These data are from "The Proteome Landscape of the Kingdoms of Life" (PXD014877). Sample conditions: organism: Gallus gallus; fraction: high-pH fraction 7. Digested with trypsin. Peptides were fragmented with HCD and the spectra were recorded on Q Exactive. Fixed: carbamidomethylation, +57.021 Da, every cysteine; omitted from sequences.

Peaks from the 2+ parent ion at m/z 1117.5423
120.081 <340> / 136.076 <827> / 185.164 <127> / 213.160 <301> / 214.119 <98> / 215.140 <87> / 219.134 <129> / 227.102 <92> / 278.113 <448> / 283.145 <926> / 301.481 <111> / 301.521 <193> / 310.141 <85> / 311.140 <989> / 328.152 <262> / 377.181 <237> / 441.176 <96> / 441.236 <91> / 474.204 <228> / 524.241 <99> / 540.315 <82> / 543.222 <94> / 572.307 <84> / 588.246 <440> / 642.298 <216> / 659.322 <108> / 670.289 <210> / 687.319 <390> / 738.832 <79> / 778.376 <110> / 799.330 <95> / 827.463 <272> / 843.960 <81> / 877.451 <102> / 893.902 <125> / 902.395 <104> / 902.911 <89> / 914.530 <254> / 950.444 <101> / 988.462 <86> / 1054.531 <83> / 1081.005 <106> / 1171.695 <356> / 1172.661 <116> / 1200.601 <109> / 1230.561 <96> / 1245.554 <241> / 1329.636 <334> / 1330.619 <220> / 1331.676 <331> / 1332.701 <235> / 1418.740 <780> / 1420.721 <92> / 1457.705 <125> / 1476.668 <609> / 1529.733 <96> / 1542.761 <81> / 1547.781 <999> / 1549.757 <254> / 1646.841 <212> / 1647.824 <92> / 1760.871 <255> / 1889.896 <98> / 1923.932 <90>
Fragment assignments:
120.081	F immonium
136.076	Y immonium
185.164	int. IV-CO
213.160	int. IV
214.119	int. NV
215.140	int. TI
219.134	y2
227.102	int. PE
278.113	int. YN
283.145	a2
310.141	int. PET-H2O
311.140	b2
328.152	int. PET
377.181	int. YNV
441.176	int. YYN
441.236	int. PETI
474.204	b3
588.246	b4
659.322	a5
670.289	b5-NH3
687.319	b5
738.832	b12(2+)
799.330	b6-NH3
893.902	b15-NH3(2+)
902.395	b15(2+)
914.530	y8
950.444	b16-NH3(2+)
1331.676	y12
1418.740	y13
1476.668	b12
1529.733	y14-H2O
1547.781	y14
1646.841	y15
1760.871	y16
1923.932	y17
Suggested sequence: FYYNVESCGSLRPETIVLS
Probability correct: 99%
PTMs: only the fixed ones; Molecular formula: C100H152N24O32S; Calculated mass: 2233.0725 Da; Precursor mass error: -1.1 ppm; Backbone bonds with an ion: 10 of 18; Peptide ends: one end was not made by the enzyme; Residues whose order the peaks leave open: F1-Y2, C8-L11, P13-T15, I16-V17, L18-S19